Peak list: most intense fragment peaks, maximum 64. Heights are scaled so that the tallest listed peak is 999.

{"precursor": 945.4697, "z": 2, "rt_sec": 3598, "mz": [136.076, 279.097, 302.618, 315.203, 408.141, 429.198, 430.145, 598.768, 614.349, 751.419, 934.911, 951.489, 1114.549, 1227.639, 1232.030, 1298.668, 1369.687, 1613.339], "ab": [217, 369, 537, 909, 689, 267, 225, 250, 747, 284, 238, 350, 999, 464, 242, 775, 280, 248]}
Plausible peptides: {"YDELAALYAEHPDLAAK": "99%"}
Elemental formula: C86H128N20O28 | Error: +2.2 ppm | Share of listed intensity explained: 67% | Backbone bonds with an ion: 9 of 16 | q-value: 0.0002 | From protein: Protein disulfide-isomerase (ASPBRDRAFT_191653, A0A1L9UUR7) | Species: Aspergillus brasiliensis | Stretches of unproven order: Y1-D2, A9-E10, P12-K17
Peak labels: 136.076 [Y immonium], 279.097 [b2], 408.141 [b3], 429.198 [internal DELA], 614.349 [y6], 751.419 [y7], 951.489 [y9], 1114.549 [y10], 1227.639 [y11], 1298.668 [y12], 1369.687 [y13]

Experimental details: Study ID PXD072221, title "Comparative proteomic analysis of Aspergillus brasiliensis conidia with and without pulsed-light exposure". organism=Aspergillus brasiliensis CBS 101740. Shotgun proteomics compared Aspergillus brasiliensis conidia exposed to a high-fluence pulsed-light treatment (xenon lamp) with untreated conidia, to assess molecular alterations such as oxidative damage. Four biological replicates per condition, label-free. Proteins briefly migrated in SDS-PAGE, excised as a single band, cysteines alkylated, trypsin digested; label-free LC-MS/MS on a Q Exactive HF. Recorded for this sample: strain: CBS 101740; material: conidia; treatment: pulsed light; dose: 1.24 J/cm2. Digestion: trypsin. Acquisition instrument: Q Exactive HF.